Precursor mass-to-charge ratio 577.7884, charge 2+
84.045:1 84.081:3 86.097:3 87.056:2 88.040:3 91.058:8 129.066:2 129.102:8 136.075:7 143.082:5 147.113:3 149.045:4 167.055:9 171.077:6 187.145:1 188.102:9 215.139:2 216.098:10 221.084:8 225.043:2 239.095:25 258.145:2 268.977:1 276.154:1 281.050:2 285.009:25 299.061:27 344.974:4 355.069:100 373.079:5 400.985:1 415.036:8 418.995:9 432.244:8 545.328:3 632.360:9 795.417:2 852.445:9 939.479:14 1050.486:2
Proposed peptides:
#1 NTSGYSIGVEK (99%)
Modifications: none
Elemental formula: C49H79N13O19
Matched intensity: 27%
Bonds covered: 8 of 10
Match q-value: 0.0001
Protein: PrcB C-terminal (SAMN05444388_10249, A0A1M6XRW0)
Location: 86-96
Taxon: Flavobacterium johnsoniae
Order not shown by the fragments: N1-T2, G8-V9
Ion assignments: 84.05 imm E-H2O, 84.08 imm K-NH3, 86.10 imm L/I, 87.06 a1, 129.10 y1-H2O, 136.08 imm Y, 147.11 y1, 188.10 a2, 216.10 b2, 258.15 y2-H2O, 276.15 y2, 432.24 y4, 545.33 y5, 632.36 y6, 795.42 y7, 852.45 y8, 939.48 y9

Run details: Species sampled: Flavobacterium johnsoniae. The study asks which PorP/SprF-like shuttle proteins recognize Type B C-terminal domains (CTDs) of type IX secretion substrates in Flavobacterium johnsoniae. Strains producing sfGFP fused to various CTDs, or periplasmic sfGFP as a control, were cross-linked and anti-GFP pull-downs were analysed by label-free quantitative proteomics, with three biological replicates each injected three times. Experimental condition: strain: CJ1827 (streptomycin-resistant derivative of ATCC 17061); material: cell lysate; medium: Casitone Yeast Extract (CYE); extract: anti-GFP co-immunoprecipitation after DSSO cross-linking. enzyme=trypsin. The instrument in this experiment was Q Exactive Plus. These are deconvoluted peaks, so an ion of higher charge, the precursor included, can appear at its 1+ m/z.